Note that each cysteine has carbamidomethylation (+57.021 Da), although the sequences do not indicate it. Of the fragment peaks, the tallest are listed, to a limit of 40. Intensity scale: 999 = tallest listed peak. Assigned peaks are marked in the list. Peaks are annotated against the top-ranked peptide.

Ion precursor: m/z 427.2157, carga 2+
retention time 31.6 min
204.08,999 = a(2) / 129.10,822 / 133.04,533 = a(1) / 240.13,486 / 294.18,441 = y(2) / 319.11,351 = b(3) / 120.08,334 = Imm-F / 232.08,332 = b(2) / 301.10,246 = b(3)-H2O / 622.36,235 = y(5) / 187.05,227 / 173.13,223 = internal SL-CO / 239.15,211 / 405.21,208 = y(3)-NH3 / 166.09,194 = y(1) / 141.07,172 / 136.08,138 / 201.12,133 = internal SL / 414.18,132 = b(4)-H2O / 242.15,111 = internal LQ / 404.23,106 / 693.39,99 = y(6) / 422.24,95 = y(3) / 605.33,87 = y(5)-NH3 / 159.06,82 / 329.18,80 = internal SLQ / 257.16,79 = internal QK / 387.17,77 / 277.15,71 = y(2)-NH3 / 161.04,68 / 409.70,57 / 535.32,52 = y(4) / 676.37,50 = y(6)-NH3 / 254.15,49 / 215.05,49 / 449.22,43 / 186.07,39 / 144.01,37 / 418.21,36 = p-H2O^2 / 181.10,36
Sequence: CASLQKF (confidence 0.50) or CASIQKF (confidence 0.50)
The sequence fits with Ile and with Leu.

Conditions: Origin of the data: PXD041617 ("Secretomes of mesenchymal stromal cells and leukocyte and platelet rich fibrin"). The biological material was derived from Homo sapiens. Sample details: material: L-PRF conditioned medium; extract: conditioned medium, 3 kDa ultrafiltration. Protein digestion was performed with trypsin. Precursors were fragmented using HCD; instrument: LTQ Orbitrap Elite.